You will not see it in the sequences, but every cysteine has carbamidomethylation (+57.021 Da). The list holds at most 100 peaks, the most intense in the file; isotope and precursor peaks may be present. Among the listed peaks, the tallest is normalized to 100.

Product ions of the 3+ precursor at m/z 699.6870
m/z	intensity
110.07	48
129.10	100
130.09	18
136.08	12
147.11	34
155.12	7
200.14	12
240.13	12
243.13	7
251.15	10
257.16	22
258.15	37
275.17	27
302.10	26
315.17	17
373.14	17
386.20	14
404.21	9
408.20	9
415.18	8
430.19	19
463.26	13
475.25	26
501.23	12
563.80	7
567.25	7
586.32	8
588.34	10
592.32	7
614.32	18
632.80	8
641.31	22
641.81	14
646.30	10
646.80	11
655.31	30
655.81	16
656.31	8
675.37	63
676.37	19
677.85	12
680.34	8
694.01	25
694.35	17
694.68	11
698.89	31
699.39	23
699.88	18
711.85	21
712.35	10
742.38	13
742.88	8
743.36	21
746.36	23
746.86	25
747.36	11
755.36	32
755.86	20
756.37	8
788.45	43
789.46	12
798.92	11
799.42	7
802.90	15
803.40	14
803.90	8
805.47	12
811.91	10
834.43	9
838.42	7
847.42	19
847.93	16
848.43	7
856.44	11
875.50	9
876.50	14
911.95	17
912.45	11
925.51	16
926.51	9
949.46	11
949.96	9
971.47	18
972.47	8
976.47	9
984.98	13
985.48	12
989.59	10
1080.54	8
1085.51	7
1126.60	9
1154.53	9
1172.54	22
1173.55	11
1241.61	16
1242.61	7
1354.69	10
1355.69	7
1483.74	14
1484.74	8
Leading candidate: KADDAIELDNSHISIAEQK (confidence 99%)
Molecular formula: C88H145N25O34
Calculated monoisotopic mass: 2096.0386 Da
Matched intensity: 85%
Backbone bonds with an ion: 18 of 18
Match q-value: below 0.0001
From protein: Cytidylate kinase (cmk, A0A2M8TQ94)
Protein positions: 199-217
Taxon: Prevotella intermedia
Labelled peaks:
  147.11 y1
  275.17 y2
  404.21 y3
  475.25 y4
  588.34 y5
  675.37 y6
  788.45 y7
  925.51 y8
  463.26 y8(2+)
  1126.60 y10
  563.80 y10(2+)
  1241.61 y11
  1354.69 y12
  677.85 y12(2+)
  1483.74 y13
  742.38 y13(2+)
  798.92 y14(2+)
  834.43 y15(2+)
  949.46 y17(2+)
  984.98 y18(2+)
  200.14 b2
  315.17 b3
  430.19 b4
  501.23 b5
  614.32 b6
  743.36 b7
  856.44 b8
  971.47 b9
  1085.51 b10
  1172.54 b11
  655.31 b12(2+)
  711.85 b13(2+)
  755.36 b14(2+)
  811.91 b15(2+)
  847.42 b16(2+)
  911.95 b17(2+)
  129.10 y1-18
  130.09 y1-17
  257.16 y2-18
  258.15 y2-17
  386.20 y3-18
  976.47 y18-17(2+)
  1154.53 b11-18
  646.30 b12-18(2+)
  746.36 b14-18(2+)
  802.90 b15-18(2+)
  586.32 a6
  694.01 precursor-17(3+)
  243.13 int IE
  251.15 int HI
  302.10 int ADD
  373.14 int ADDA
  415.18 int DDAI
  110.07 immonium H
  646.80 b12-18(2+)+i
  655.81 b12(2+)+i
  656.31 b12(2+)+2i
  676.37 y6+i
  694.35 precursor-17(3+)+i
  694.68 precursor-17(3+)+2i
  712.35 b13(2+)+i
  742.88 y13(2+)+i
  746.86 b14-18(2+)+i
  747.36 b14-18(2+)+2i
  755.86 b14(2+)+i
  756.37 b14(2+)+2i
  789.46 y7+i
  799.42 y14(2+)+i
  803.40 b15-18(2+)+i
  803.90 b15-18(2+)+2i
  847.93 b16(2+)+i
  848.43 b16(2+)+2i
  912.45 b17(2+)+i
  926.51 y8+i
  949.96 y17(2+)+i
  972.47 b9+i
  985.48 y18(2+)+i
  1173.55 b11+i
  1242.61 y11+i
  1355.69 y12+i
  1484.74 y13+i

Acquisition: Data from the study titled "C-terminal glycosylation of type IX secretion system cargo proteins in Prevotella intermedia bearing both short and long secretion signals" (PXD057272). This sample is of Prevotella intermedia ATCC 25611 = DSM 20706 origin. Sample conditions: strain: ATCC 25611; medium: brain-heart infusion and tryptic soy broth with hemin, vitamin K and cysteine; time: 24 h growth. The proteins were cleaved with trypsin. Spectrometer: Orbitrap Fusion Lumos.